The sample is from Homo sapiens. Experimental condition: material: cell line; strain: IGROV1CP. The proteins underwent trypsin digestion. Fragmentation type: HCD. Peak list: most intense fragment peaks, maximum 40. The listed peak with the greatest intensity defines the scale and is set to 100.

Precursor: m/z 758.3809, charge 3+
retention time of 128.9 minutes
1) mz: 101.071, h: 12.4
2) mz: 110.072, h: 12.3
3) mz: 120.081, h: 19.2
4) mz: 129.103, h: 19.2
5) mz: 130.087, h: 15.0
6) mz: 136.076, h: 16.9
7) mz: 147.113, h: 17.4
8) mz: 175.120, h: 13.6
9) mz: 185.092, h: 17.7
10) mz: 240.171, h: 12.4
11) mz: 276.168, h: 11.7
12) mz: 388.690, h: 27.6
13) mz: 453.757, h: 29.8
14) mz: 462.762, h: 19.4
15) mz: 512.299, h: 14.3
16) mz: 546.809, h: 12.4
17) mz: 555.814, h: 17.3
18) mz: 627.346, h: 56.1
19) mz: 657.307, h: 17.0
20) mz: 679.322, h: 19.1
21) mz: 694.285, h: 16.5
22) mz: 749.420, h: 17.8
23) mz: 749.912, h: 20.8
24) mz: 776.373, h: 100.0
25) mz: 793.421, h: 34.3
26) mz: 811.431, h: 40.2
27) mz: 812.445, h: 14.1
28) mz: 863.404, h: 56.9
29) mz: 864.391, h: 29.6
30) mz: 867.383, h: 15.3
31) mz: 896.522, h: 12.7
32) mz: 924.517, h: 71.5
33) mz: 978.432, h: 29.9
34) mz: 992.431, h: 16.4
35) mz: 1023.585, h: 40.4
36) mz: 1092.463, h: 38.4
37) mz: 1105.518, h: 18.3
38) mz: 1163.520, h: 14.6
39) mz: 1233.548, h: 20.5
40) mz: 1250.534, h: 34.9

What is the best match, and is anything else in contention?
LRELDPSLVSANDSPSGMQTR, probability 0.99

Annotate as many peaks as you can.
175.120: y1+
276.168: y2+
679.322: y6+
776.373: y7+
388.690: y7++
863.404: y8+
978.432: y9+
1092.463: y10+
1163.520: y11+
1250.534: y12+
627.346: b5+
811.431: b7+
924.517: b8+
462.762: b8++
1023.585: b9+
512.299: b9++
555.814: b10++
793.421: b7-H2O+
453.757: b8-H2O++
546.809: b10-H2O++
896.522: a8+
185.092: int(PS)
101.071: imm. Q

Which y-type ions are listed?
y1, y2, y6, y7, y8, y9, y10, y11 and y12.

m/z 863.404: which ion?
The ion at m/z 863.404 is y8+, corresponding to the last 8 residues (SPSGMQTR), charge 1+.